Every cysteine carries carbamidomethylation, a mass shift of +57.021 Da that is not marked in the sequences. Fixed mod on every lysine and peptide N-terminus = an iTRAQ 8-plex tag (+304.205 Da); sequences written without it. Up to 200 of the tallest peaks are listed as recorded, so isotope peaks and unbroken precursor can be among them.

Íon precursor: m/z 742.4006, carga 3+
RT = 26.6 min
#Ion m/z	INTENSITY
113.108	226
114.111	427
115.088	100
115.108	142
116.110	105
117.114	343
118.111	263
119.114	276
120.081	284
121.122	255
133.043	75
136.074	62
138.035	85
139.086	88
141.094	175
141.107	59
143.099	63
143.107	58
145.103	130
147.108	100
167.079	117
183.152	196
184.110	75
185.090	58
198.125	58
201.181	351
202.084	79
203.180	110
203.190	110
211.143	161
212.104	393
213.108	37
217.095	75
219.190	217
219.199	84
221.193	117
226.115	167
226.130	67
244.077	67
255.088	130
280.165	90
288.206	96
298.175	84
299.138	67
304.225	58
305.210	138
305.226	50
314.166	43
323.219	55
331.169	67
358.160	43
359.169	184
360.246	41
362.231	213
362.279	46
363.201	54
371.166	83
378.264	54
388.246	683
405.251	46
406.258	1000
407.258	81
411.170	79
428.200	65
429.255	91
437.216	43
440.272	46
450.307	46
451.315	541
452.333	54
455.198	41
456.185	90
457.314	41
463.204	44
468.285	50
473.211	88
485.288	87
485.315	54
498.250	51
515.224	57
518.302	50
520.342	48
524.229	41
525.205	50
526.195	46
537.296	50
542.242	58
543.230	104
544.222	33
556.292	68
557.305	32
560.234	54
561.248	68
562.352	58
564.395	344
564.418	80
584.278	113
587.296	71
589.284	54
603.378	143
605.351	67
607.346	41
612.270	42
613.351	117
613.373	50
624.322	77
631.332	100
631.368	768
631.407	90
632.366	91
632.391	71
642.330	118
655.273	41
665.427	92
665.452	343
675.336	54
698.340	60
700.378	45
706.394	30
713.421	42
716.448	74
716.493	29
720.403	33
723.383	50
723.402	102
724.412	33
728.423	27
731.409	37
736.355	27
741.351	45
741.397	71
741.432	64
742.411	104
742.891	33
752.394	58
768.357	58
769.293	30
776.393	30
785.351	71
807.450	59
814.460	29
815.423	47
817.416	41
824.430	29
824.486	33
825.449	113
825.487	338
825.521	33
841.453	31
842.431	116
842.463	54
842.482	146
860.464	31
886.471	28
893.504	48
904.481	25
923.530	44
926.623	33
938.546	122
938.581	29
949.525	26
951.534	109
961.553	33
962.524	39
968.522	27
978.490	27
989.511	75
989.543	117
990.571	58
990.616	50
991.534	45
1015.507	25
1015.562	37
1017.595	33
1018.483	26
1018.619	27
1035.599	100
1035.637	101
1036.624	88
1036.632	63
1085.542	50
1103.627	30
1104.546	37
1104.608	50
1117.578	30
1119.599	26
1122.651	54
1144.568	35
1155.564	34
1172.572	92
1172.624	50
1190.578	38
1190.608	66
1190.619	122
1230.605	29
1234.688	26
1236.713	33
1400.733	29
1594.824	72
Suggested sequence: TPQPNFNSPLCTLK
P(correct): 99%
Theoretical neutral mass: 2224.2135 Da | Matched intensity: 41% | Cleavages seen: 12 of 13 | Measured neutral mass: 2224.180 Da
Peaks accounted for:
- 113.108: reporter ion
- 114.111: reporter ion
- 115.108: reporter ion
- 116.110: reporter ion
- 117.114: reporter ion
- 118.111: reporter ion
- 119.114: reporter ion
- 121.122: reporter ion
- 133.043: imm. C(cam)
- 280.165: int. SPL-H2O
- 298.175: int. SPL
- 305.210: tag ion
- 359.169: int. PNF
- 378.264: a1
- 406.258: b1
- 407.258: b1 M+1
- 451.315: y1
- 473.211: int. PNFN
- 518.302: y6++
- 564.395: y2
- 584.278: int. PQPNF
- 603.378: a3
- 613.351: b3-H2O
- 631.368: b3
- 632.366: b3 M+1
- 665.452: y3
- 728.423: b4
- 742.411: prec+++
- 807.450: y4-H2O
- 825.449: b5-NH3
- 825.487: y4
- 842.463: b5
- 938.546: y5
- 989.543: b6
- 1017.595: y6-H2O
- 1035.599: y6
- 1085.542: b7-H2O
- 1122.651: y7
- 1172.572: b8-H2O
- 1190.608: b8
- 1400.733: b10
- 1594.824: y11

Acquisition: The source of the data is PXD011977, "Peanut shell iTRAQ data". Material from Arachis hypogaea was analysed. The digest was prepared with trypsin. The data come from TripleTOF 5600.